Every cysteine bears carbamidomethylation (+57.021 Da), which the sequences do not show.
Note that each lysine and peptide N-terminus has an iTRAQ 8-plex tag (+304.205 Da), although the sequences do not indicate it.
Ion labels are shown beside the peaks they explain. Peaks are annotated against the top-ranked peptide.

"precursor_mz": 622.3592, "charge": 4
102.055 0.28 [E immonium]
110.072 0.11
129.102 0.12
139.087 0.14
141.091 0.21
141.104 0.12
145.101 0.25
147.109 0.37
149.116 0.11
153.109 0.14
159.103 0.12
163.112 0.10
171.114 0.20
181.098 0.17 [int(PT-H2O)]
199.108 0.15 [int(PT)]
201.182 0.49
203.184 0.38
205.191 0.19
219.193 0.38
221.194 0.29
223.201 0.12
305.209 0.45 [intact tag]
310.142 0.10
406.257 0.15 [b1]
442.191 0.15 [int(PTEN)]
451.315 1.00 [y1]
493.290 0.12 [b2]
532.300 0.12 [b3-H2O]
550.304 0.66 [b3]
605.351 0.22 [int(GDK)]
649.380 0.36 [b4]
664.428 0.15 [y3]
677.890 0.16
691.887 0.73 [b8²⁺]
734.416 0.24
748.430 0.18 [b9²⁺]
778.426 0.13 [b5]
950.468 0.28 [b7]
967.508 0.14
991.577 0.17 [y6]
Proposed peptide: TSGVEGDKIPTENVK
Conf.: confident, 99%
Elemental formula: C87[13C]21H184N27[15N]3O35
Precursor error: -3.2 ppm
Neutral mass: 2485.408 Da
Order not shown by the fragments: G6-D7, P10-E12, N13-V14

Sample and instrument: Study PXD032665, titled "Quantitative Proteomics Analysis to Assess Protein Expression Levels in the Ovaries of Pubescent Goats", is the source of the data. The sample analysed here came from Capra hircus. The sample: strain: Anhui white goat; material: ovary; itraq mix: prepubertal and pubertal ovaries. Proteolysis was carried out with trypsin. Note that the instrument was Q Exactive HF.